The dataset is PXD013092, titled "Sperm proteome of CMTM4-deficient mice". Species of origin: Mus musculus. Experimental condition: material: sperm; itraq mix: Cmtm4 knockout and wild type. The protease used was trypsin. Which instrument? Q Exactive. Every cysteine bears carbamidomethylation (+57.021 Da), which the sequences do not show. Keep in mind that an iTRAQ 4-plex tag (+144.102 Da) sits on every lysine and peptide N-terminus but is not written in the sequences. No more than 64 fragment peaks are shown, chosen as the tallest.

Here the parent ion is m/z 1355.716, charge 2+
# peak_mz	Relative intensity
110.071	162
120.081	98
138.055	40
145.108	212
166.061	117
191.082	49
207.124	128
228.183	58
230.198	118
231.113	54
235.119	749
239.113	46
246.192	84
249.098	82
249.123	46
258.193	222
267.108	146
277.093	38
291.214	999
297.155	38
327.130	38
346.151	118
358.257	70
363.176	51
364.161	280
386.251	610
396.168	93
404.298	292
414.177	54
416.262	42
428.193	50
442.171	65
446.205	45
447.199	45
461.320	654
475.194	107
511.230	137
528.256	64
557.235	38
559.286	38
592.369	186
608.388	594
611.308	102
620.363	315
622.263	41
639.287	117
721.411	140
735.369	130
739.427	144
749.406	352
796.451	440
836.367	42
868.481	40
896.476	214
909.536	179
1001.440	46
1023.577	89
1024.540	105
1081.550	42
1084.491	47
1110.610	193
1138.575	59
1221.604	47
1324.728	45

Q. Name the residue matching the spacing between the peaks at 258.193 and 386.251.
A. The distance between the peaks is 128.058, which fits the residue mass of glutamine (Q), 128.059.

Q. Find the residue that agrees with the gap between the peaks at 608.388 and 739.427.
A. Measured gap 131.039 versus residue mass 131.040: a match to methionine (M).

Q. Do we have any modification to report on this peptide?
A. No, none.

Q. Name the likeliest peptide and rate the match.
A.
* LQPHEFQGGTFTISNLGMFGIK | 99%

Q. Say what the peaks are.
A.
291.21: y1
404.30: y2
461.32: y3
608.39: y4
739.43: y5
796.45: y6
909.54: y7
1023.58: y8
1110.61: y9
1324.73: y11
258.19: b1
386.25: b2
620.36: b4
749.41: b5
896.48: b6
1024.54: b7
1081.55: b8
1138.58: b9
1221.60: b10-H2O
735.37: b12-H2O 2+
230.20: a1
358.26: a2
592.37: a4
721.41: a5
868.48: a6
207.12: int PH-CO
231.11: int TF-H2O
235.12: int PH
239.11: int HE-CO
249.10: int HE-H2O
249.12: int TF
267.11: int HE
346.15: int PHE-H2O
363.18: int QPH
364.16: int PHE
396.17: int HEF-H2O
414.18: int HEF
511.23: int PHEF
639.29: int PHEFQ
110.07: H immonium
120.08: F immonium
145.11: tag ion

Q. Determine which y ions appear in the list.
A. y1, y2, y3, y4, y5, y6, y7, y8, y9 and y11.

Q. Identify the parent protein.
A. Dihydrolipoyllysine-residue acetyltransferase component of pyruvate dehydrogenase complex, mitochondrial (Dlat, Q8BMF4), residues 548 to 569.

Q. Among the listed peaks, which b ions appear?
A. b1, b2, b4, b5, b6, b7, b8 and b9.

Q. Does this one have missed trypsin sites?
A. None present.